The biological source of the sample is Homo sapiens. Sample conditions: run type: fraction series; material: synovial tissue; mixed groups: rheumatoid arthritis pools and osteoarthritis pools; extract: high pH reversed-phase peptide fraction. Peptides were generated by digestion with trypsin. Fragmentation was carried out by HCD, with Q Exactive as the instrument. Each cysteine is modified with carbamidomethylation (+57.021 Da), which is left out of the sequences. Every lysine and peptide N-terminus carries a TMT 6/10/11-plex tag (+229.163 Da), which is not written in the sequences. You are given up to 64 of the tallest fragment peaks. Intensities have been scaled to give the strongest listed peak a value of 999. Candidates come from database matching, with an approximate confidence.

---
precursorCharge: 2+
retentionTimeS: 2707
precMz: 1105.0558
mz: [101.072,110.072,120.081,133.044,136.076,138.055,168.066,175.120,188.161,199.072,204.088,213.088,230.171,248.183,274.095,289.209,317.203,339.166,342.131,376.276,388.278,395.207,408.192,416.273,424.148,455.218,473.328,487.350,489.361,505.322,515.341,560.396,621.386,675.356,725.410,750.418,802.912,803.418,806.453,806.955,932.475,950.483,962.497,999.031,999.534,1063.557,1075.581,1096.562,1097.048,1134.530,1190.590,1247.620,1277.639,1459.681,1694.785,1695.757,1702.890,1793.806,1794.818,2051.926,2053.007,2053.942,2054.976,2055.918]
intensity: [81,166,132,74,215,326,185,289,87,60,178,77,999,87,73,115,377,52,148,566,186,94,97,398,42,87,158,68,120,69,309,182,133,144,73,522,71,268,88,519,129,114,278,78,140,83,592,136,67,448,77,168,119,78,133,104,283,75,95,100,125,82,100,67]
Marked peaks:
ion	m/z
immonium Q	101.072
immonium C(cam)	133.044
immonium Y	136.076
y1	175.120
internal-PD	213.088
whole tag	230.171
a1	289.209
b1	317.203
internal-PDE	342.131
a2	388.278
y3	395.207
b2	416.273
internal-LPDE	455.218
a3	487.350
b3	515.341
y6	750.418
b6	932.475
y8	962.497
y9	1075.581
b8	1134.530
b9	1247.620
y11	1277.639
b11	1459.681
y14	1694.785
Sequences that fit: {"SVVCQESDLPDELLYGR": "99%"}
Modified residues: only the fixed ones; Molecular formula: C92[13C]4H154N23[15N]O33S; Theoretical neutral mass: 2208.0935 Da; Share of listed intensity explained: 52%; Backbone bonds with an ion: 9 of 16; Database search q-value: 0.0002; Protein's organism: Homo sapiens; Observed mass: 2208.097 Da; Order taken from the database: C4-E6, S7-D8, P10-D11, E12-L14, Y15-G16